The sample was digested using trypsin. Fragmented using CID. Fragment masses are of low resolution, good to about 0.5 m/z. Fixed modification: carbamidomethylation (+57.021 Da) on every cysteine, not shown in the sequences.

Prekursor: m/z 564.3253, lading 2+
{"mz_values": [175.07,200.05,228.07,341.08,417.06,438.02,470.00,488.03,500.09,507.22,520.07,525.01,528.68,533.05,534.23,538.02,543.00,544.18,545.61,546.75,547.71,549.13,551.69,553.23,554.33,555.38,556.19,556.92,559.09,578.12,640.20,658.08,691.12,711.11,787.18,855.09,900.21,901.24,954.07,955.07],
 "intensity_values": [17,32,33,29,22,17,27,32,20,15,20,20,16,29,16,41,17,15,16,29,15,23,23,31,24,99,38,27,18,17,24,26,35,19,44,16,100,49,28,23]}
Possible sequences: {"NILELGAEIR": 0.99}
Modified residues: none | Elemental formula: C49H86N14O16 | Explained intensity: 50% | Bonds covered: 7 of 9 | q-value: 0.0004 | Residues whose order the peaks leave open: L5-G6, E8-I9
Peak labels: y8 = 900.21, p-H2O 2+ = 555.38, y8 13C = 901.24, y7 = 787.18, b2 = 228.07, a2 = 200.05, y4 = 488.03, b3 = 341.08, b4 = 470.00, y6 = 658.08, b6 = 640.20, y3 = 417.06, b7 = 711.11, y1 = 175.07, y9 2+ = 507.22